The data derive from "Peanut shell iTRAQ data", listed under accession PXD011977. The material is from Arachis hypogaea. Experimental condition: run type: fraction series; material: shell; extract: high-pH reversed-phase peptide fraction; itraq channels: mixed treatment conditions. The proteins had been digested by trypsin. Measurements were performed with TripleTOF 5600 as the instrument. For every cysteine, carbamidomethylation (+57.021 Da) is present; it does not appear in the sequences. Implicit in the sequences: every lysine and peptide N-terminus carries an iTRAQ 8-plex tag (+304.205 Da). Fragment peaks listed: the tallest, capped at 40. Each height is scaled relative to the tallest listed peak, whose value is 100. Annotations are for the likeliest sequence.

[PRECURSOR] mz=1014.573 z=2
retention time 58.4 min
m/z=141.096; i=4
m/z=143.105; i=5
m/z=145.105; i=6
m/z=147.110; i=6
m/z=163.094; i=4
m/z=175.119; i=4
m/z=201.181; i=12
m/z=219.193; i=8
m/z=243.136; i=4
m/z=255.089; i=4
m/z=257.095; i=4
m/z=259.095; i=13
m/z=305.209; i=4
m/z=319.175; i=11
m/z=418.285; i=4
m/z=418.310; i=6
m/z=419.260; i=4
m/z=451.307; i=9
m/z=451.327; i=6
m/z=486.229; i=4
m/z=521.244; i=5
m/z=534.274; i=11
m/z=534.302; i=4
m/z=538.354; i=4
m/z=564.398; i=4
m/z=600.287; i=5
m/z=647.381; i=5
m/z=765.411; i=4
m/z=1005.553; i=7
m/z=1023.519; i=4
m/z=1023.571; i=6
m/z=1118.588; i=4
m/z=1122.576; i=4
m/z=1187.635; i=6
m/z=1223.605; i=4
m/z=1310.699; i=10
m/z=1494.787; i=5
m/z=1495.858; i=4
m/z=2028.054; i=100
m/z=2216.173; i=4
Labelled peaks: y1 +R 175.119; y3 +GS 319.175; y12 1310.699; y14 +LA 1494.787; b1 +N 419.260; b2 +D 534.274; b7 1005.553
Leading candidate: NDLASTVIYLISDGSR, 90%
Modified residues: only the fixed ones
Share of listed intensity explained: 16%
Backbone bonds with an ion: 6 of 15
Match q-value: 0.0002